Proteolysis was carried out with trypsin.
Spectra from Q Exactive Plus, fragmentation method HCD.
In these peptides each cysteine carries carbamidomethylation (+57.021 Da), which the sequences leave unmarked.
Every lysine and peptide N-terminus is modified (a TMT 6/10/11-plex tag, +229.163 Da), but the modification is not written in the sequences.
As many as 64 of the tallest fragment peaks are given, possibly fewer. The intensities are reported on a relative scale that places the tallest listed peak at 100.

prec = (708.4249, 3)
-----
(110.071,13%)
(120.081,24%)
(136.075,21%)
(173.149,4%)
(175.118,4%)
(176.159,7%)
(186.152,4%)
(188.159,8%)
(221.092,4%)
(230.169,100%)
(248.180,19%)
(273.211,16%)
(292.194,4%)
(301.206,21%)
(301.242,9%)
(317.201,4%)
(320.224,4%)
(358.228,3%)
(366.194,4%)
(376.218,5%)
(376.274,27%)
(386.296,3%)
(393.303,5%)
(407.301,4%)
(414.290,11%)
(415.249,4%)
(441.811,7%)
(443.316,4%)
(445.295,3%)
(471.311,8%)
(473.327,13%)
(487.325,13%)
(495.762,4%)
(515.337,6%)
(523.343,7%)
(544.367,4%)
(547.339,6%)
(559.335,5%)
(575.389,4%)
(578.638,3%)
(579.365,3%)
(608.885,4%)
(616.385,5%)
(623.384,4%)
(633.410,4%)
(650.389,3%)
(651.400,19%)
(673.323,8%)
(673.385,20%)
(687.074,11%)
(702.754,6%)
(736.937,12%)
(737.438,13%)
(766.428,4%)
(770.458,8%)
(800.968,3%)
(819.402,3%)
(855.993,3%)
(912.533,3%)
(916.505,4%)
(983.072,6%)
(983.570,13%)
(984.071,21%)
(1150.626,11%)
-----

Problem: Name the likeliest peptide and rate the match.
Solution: ALTTKPSSLDQFK
Confidence in the match: firm, 99%

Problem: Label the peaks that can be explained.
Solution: 120.081 (F immonium) | 230.169 (cleaved tag) | 273.211 (a1) | 301.206 (b1) | 376.274 (y1) | 386.296 (a2) | 414.290 (b2) | 487.325 (b5²⁺) | 515.337 (b3) | 523.343 (y2) | 579.365 (b7²⁺) | 616.385 (b4) | 651.400 (y3) | 702.754 (parent-NH3³⁺) | 736.937 (b10²⁺) | 737.438 (b10²⁺+i) | 766.428 (y4) | 800.968 (b11²⁺) | 1150.626 (y8)